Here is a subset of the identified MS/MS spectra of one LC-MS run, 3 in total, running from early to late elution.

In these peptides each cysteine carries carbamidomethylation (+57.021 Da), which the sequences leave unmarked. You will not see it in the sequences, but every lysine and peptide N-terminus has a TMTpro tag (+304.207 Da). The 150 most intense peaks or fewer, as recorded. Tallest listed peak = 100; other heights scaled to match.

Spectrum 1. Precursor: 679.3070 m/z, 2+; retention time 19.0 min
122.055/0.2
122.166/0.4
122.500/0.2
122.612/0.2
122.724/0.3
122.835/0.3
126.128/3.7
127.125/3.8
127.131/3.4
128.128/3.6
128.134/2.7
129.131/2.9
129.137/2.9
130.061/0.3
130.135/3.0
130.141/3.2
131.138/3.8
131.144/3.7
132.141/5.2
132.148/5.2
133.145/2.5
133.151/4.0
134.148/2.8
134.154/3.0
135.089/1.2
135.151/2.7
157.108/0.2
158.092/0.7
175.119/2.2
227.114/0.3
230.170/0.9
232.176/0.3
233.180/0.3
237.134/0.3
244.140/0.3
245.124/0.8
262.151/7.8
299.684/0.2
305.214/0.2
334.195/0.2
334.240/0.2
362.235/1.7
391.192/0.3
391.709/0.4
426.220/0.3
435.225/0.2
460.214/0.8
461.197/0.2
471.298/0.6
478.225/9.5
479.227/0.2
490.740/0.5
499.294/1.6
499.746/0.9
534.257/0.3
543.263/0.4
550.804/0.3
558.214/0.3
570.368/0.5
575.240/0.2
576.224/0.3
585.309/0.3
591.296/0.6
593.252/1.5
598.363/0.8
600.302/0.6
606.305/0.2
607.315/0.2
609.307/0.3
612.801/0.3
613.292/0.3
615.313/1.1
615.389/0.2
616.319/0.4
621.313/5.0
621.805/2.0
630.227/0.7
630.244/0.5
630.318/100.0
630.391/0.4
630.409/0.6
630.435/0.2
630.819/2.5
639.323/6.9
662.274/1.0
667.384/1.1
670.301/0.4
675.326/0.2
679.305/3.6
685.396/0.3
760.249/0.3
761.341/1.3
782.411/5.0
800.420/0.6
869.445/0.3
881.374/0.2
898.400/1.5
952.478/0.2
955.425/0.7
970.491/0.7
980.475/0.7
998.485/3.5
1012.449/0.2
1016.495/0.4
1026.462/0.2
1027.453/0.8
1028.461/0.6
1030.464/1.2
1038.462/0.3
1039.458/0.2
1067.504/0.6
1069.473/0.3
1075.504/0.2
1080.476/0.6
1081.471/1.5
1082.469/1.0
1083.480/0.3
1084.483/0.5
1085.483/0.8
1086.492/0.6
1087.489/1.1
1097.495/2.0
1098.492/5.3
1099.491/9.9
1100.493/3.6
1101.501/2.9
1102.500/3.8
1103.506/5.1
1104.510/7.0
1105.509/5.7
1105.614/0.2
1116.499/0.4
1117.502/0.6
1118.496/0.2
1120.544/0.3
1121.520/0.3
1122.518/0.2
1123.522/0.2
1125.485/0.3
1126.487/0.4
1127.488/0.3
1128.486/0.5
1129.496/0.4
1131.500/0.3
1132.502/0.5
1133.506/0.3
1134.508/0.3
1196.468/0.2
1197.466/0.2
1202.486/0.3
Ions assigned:
  175.119 y1
  262.151 y2
  391.192 y3
  478.225 y4
  593.252 y5
  760.249 y6
  362.235 b1
  499.294 b2
  598.363 b3
  157.108 y1-H2O
  158.092 y1-NH3
  244.140 y2-H2O
  245.124 y2-NH3
  460.214 y4-H2O
  461.197 y4-NH3
  575.240 y5-H2O
  576.224 y5-NH3
  662.274 y6-H3PO4
  761.341 y7-H3PO4
  898.400 y8-H3PO4
  667.384 b4-H3PO4
  334.195 b4-H3PO4 2+
  782.411 b5-H3PO4
  391.709 b5-H3PO4 2+
  869.445 b6-H3PO4
  435.225 b6-H3PO4 2+
  998.485 b7-H3PO4
  499.746 b7-H3PO4 2+
  543.263 b8-H3PO4 2+
  334.240 a1
  471.298 a2
  570.368 a3
  630.318 precursor-H3PO4 2+
  670.301 precursor-H2O 2+
  679.305 precursor 2+
  237.134 int HV
  305.214 whole tag
  126.128 reporter
  127.125 reporter
  127.131 reporter
  128.128 reporter
  128.134 reporter
  129.131 reporter
  129.137 reporter
  130.135 reporter
  130.141 reporter
  131.138 reporter
  131.144 reporter
  132.141 reporter
  132.148 reporter
  133.145 reporter
  133.151 reporter
  134.148 reporter
  134.154 reporter
  135.151 reporter
  479.227 y4 isotope
Proposed peptide: GHVS[+79.9663]DSESR [99%]
Protein's organism: Homo sapiens

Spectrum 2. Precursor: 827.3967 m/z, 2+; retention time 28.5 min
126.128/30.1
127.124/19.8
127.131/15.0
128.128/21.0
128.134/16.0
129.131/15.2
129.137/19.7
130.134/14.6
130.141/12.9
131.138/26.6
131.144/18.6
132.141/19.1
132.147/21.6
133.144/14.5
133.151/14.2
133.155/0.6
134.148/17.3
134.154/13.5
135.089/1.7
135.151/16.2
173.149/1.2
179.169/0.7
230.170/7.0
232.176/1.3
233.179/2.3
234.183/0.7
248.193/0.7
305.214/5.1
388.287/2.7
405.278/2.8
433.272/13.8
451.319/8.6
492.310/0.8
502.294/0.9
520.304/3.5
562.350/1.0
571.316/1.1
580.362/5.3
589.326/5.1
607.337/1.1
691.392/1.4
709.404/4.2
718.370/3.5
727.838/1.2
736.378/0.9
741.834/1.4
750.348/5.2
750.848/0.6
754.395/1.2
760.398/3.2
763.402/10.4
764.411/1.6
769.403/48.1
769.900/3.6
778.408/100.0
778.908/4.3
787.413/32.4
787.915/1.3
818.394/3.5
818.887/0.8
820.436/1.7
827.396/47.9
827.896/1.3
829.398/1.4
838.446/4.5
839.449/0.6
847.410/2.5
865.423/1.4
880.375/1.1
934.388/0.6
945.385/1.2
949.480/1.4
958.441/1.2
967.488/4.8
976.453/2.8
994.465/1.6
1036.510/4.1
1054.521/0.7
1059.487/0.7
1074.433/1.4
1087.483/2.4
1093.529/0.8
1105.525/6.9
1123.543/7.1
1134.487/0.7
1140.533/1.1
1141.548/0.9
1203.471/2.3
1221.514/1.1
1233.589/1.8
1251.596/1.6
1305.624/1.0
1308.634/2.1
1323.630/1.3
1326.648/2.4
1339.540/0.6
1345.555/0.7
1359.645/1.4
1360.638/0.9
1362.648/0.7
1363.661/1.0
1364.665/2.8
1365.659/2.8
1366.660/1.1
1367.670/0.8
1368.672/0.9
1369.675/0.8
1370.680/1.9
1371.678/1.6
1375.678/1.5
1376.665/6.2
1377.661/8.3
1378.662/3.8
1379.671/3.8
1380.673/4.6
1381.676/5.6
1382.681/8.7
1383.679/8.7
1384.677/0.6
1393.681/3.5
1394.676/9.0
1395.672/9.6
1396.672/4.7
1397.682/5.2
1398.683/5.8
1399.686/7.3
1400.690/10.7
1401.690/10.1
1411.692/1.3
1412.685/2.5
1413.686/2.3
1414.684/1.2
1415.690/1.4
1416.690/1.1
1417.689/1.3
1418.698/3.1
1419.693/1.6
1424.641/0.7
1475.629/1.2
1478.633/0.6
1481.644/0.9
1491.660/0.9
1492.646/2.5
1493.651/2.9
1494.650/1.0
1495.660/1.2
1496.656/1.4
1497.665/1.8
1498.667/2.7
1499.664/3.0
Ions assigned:
  451.319 y1
  580.362 y2
  709.404 y3
  838.446 y4
  967.488 y5
  1134.487 y6
  1221.514 y7
  433.272 b1
  520.304 b2
  945.385 b5
  1074.433 b6
  1203.471 b7
  562.350 y2-H2O
  691.392 y3-H2O
  820.436 y4-H2O
  949.480 y5-H2O
  1036.510 y6-H3PO4
  1123.543 y7-H3PO4
  502.294 b2-H2O
  589.326 b3-H3PO4
  718.370 b4-H3PO4
  847.410 b5-H3PO4
  976.453 b6-H3PO4
  405.278 a1
  492.310 a2
  778.408 precursor-H3PO4 2+
  818.394 precursor-H2O 2+
  827.396 precursor 2+
  305.214 whole tag
  126.128 reporter
  127.124 reporter
  127.131 reporter
  128.128 reporter
  128.134 reporter
  129.131 reporter
  129.137 reporter
  130.134 reporter
  130.141 reporter
  131.138 reporter
  131.144 reporter
  132.141 reporter
  132.147 reporter
  133.144 reporter
  133.151 reporter
  133.155 reporter
  134.148 reporter
  134.154 reporter
  135.151 reporter
  778.908 precursor-H3PO4 2+ isotope
  827.896 precursor 2+ isotope
  839.449 y4 isotope
Proposed peptide: QSS[+79.9663]EEEEK [99%]
Protein's organism: Homo sapiens

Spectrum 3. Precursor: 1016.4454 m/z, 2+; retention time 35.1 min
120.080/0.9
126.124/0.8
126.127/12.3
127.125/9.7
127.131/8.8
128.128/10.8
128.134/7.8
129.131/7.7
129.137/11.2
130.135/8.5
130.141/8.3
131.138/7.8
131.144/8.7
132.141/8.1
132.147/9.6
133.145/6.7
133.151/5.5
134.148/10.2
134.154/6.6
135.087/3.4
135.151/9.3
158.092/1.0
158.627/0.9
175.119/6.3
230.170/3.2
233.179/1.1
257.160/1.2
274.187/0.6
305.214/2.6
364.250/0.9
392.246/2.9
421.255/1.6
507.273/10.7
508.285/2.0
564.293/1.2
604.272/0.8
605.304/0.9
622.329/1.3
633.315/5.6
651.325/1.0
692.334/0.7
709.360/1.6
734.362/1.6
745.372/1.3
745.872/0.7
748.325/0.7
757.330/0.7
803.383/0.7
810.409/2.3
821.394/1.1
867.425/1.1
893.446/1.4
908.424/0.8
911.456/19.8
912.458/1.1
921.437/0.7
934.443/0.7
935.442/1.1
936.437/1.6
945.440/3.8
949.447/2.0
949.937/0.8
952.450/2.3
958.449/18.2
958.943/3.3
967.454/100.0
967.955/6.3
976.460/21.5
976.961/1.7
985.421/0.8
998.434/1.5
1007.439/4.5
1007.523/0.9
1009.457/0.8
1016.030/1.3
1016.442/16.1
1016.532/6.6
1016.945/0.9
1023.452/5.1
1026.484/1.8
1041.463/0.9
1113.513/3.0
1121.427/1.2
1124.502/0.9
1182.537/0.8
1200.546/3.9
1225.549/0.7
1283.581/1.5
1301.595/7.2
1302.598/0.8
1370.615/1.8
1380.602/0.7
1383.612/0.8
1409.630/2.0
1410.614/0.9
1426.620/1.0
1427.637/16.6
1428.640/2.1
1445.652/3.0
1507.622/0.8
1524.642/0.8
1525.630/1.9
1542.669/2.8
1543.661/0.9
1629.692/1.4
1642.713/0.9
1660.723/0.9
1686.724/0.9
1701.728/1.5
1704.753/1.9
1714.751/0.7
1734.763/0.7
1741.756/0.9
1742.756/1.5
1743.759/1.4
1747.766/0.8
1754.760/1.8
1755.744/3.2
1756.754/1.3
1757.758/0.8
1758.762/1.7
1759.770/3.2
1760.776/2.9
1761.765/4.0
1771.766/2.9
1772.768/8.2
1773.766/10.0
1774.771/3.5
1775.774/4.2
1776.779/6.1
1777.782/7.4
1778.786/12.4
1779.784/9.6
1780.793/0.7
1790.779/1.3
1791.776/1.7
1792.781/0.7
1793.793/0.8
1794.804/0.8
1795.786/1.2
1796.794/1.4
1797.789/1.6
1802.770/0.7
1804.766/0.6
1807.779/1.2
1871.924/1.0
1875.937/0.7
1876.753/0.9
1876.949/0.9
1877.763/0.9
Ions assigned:
  175.119 y1
  274.187 y2
  421.255 y3
  508.285 y4
  622.329 y5
  709.360 y6
  810.409 y7
  911.456 y8
  1026.484 y9
  1113.513 y10
  1200.546 y11
  1301.595 y12
  392.246 b1
  507.273 b2
  564.293 b3
  1121.427 b8
  158.092 y1-NH3
  257.160 y2-NH3
  605.304 y5-NH3
  692.334 y6-NH3
  893.446 y8-H2O
  1009.457 y9-NH3
  1182.537 y11-H2O
  1283.581 y12-H2O
  1370.615 y13-H3PO4
  1427.637 y14-H3PO4
  1542.669 y15-H3PO4
  633.315 b4-H3PO4
  734.362 b5-H3PO4
  821.394 b6-H3PO4
  908.424 b7-H3PO4
  1023.452 b8-H3PO4
  1124.502 b9-H3PO4
  1225.549 b10-H3PO4
  1426.620 b12-H3PO4
  1660.723 b14-H3PO4
  364.250 a1
  967.454 precursor-H3PO4 2+
  1007.439 precursor-H2O 2+
  1016.442 precursor 2+
  120.080 immonium F
  305.214 whole tag
  126.124 reporter
  126.127 reporter
  127.125 reporter
  127.131 reporter
  128.128 reporter
  128.134 reporter
  129.131 reporter
  129.137 reporter
  130.135 reporter
  130.141 reporter
  131.138 reporter
  131.144 reporter
  132.141 reporter
  132.147 reporter
  133.145 reporter
  133.151 reporter
  134.148 reporter
  134.154 reporter
  135.151 reporter
  912.458 y8 isotope
  967.955 precursor-H3PO4 2+ isotope
  1016.945 precursor 2+ isotope
  1302.598 y12 isotope
  1428.640 y14-H3PO4 isotope
  1543.661 y15-H3PO4 isotope
Proposed peptide: SDGS[+79.9663]TSSDTTSNSFVR [98%]

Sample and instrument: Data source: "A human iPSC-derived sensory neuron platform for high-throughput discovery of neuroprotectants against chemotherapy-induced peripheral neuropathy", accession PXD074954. Species of origin: Homo sapiens. Conditions of this sample: run type: fraction series; extract: Fe-NTA phosphopeptide enrichment; fraction: 7. Digestion enzyme: trypsin. Recorded with HCD fragmentation (instrument: Orbitrap Ascend).